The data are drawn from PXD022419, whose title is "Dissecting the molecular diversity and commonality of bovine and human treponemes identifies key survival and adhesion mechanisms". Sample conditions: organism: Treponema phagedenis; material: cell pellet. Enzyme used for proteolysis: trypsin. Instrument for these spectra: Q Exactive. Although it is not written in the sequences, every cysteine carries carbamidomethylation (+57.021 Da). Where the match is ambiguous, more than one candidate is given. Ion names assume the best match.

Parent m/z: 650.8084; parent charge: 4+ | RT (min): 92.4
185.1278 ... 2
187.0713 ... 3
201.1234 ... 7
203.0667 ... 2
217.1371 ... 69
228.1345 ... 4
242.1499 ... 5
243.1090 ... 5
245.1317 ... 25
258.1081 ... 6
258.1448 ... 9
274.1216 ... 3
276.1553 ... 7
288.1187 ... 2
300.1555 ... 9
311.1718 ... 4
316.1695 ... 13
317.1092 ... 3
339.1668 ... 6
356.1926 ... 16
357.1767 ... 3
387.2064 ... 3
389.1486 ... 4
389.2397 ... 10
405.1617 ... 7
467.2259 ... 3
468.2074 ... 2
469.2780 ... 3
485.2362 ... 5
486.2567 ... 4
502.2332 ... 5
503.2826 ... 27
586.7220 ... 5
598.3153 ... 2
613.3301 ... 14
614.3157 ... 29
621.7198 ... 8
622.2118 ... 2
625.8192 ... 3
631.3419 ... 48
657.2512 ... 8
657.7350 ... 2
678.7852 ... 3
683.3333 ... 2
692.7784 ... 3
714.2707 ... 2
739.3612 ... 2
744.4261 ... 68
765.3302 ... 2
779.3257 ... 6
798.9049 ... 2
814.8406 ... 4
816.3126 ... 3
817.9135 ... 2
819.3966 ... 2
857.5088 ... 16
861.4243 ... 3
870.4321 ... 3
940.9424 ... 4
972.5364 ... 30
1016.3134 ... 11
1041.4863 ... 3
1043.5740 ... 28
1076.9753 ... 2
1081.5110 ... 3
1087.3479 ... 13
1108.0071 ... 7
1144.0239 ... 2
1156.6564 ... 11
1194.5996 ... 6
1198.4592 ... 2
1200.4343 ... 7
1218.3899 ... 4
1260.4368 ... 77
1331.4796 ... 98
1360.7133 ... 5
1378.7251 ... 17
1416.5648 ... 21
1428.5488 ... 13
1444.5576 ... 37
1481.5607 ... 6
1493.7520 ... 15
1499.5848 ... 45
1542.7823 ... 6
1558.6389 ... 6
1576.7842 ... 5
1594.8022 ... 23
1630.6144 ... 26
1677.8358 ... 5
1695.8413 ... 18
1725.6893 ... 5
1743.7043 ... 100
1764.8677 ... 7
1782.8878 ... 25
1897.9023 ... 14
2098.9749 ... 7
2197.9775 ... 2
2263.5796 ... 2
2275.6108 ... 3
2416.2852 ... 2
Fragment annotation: 276.1553 = y2+, 389.2397 = y3+, 503.2826 = y4+, 631.3419 = y5+, 744.4261 = y6+, 857.5088 = y7+, 972.5364 = y8+, 1043.5740 = y9+, 1156.6564 = y10+, 1493.7520 = y13+, 1594.8022 = y14+, 1695.8413 = y15+, 1782.8878 = y16+, 1897.9023 = y17+, 2098.9749 = y19+, 245.1317 = b2+, 316.1695 = b3+, 387.2064 = b4+, 502.2332 = b5+, 1260.4368 = b12+, 1331.4796 = b13+, 1444.5576 = b14+, 1743.7043 = b17+, 258.1448 = y2-H2O+, 486.2567 = y4-NH3+, 613.3301 = y5-H2O+, 614.3157 = y5-NH3+, 1576.7842 = y14-H2O+, 1677.8358 = y15-H2O+, 1764.8677 = y16-H2O+, 940.9424 = y17-NH3++, 1041.4863 = y19-NH3++, 1725.6893 = b17-H2O+, 217.1371 = a2+, 1416.5648 = a14+, 185.1278 = int AI, 187.0713 = int AD, 203.0667 = int DS, 228.1345 = int NL, 242.1499 = int IQ, 243.1090 = int QN, 258.1081 = int AAD, 274.1216 = int MAA, 300.1555 = int LAD, 317.1092 = int DSN, 339.1668 = int NLE-H2O, 356.1926 = int IQN, 357.1767 = int NLE, 389.1486 = int MAAD, 405.1617 = int DSTT, 469.2780 = int IIQN, 485.2362 = int QNLE
Candidate peptides:
- IMAADSNDSTTDAILADIIQNLEK with a calcium ion in place of two protons (+37.947 Da) (unlocalised), 0.90
Source protein: Antigen TyF1 (FUT82_14230, A0A0B7GSH7) | Protein positions: 112-135 | Precursor neutral mass: 2599.204 Da